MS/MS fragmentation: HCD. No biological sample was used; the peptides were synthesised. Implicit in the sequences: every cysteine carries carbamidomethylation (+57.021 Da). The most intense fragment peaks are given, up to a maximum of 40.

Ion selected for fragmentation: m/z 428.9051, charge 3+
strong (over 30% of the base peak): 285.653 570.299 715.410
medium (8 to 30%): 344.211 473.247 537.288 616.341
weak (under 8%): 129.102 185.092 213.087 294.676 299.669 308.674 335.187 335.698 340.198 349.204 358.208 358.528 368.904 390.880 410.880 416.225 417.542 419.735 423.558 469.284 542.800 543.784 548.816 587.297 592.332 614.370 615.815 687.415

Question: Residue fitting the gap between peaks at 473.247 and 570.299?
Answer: The gap comes to 97.052. The residue that fits is proline (P), residue mass 97.053.

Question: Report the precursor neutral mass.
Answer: The expression (m/z − 1.00728) × 3 evaluates to 1283.693 Da.

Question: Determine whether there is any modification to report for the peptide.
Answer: Modifications to report: none.

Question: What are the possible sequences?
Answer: TSSRALVPGGSPR
Posterior probability: 0.99

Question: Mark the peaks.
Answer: int SP 185.092; y6++ 285.653; b6-H2O++ 299.669; b6++ 308.674; y7++ 335.187; b7-H2O++ 349.204; b7++ 358.208; y4 416.225; y5 473.247; y11++ 548.816; y6 570.299; y12++ 592.332; b6 616.341; a7 687.415; b7 715.410